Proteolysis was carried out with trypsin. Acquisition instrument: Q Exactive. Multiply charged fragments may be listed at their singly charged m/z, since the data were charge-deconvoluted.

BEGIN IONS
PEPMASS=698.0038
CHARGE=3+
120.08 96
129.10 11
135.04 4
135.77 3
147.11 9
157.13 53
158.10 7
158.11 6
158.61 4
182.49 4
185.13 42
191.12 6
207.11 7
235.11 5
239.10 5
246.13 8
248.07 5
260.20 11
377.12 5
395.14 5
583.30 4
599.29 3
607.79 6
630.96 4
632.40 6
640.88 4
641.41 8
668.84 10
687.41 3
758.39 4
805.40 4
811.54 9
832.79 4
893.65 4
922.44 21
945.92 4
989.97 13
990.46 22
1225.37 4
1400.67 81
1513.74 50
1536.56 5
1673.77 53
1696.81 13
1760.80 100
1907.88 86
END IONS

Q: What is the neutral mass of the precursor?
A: The calculation (m/z − 1.00728) × 3 returns 2090.990 Da.

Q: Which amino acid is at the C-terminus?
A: Residue: lysine (K).

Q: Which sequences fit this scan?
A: {"LAFSC[+57.0215]IWEM[+15.9949]NHNAEILK": "99%"}

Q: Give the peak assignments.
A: 147.11 y1; 260.20 y2; 687.41 y6; 607.79 y10++; 1400.67 y11; 1513.74 y12; 1673.77 y13; 1760.80 y14; 1907.88 y15; 989.97 y16++; 185.13 b2; 129.10 y1-H2O; 599.29 y10-NH3++; 1696.81 y14-CH4SO; 945.92 y15-NH3++; 157.13 a2; 207.11 int(FS-CO); 235.11 int(FS); 248.07 int(SC[+57.0215]); 377.12 int(FSC[+57.0215]-H2O); 395.14 int(FSC[+57.0215]); 120.08 F immonium

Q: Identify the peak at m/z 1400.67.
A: m/z: 1400.67 | Ion: y11 | Description: the last 11 residues (WEMNHNAEILK), charge 1+

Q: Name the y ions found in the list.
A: y1, y2, y6, y10, y11, y12, y13, y14, y15 and y16.

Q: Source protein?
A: Exosome complex exonuclease RRP44 (DIS3, Q9Y2L1), residues 558 to 574.